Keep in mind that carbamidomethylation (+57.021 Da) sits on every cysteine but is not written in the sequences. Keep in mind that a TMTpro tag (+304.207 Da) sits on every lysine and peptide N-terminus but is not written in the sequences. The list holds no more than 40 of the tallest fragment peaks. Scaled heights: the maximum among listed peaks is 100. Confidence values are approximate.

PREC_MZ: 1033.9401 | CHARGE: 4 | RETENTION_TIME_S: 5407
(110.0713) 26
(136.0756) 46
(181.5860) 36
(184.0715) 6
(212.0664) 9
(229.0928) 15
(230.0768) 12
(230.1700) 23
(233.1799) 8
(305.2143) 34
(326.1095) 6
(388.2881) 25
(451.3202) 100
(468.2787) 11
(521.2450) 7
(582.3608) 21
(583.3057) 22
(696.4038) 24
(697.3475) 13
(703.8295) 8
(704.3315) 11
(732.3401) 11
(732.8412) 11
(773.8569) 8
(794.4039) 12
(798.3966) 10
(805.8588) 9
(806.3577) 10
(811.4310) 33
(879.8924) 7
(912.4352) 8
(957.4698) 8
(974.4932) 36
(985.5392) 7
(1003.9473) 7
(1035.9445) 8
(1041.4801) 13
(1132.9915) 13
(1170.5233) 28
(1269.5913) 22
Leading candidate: YDNTNEEVHGM(ox)FQS(ph)DEEYDNNNLYDNMK [probable] / YDNTNEEVHGM(ox)FQSDEEY(ph)DNNNLYDNMK [outside chance]
Mass error: +1.0 ppm; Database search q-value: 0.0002; Stretches of unproven order: F12-L23
Peak annotations, assuming the first: {"110.0713": "imm H", "136.0756": "imm Y", "229.0928": "int NN", "230.0768": "int DN", "305.2143": "whole tag", "451.3202": "y1", "468.2787": "b1", "582.3608": "y2", "583.3057": "b2", "696.4038": "y3", "697.3475": "b3", "703.8295": "b9++", "704.3315": "b9++ 13C", "732.3401": "b10++", "732.8412": "b10++ 13C", "794.4039": "y4-NH3", "798.3966": "b4", "805.8588": "b11++", "806.3577": "b11++ 13C", "811.4310": "y4", "912.4352": "b5", "957.4698": "y5-NH3", "974.4932": "y5", "1041.4801": "b6", "1170.5233": "b7", "1269.5913": "b8"}

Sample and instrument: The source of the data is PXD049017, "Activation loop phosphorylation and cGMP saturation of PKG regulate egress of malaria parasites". Sample origin: Plasmodium falciparum 3D7. The sample: strain: 3D7; material: schizonts; treatment: compound 2 for 2 h then washout for 15 min; extract: phosphopeptides (SMOAC TiO2 and Fe-NTA), high pH reversed-phase fraction; tmt mix: PKG-GFP control, pkg T695A and pkg T695E lines (rapamycin treated), 3 biological x 2 technical replicates; fraction: 4. Protease: trypsin. The measurements used Orbitrap Eclipse as the mass spectrometer and HCD for fragmentation.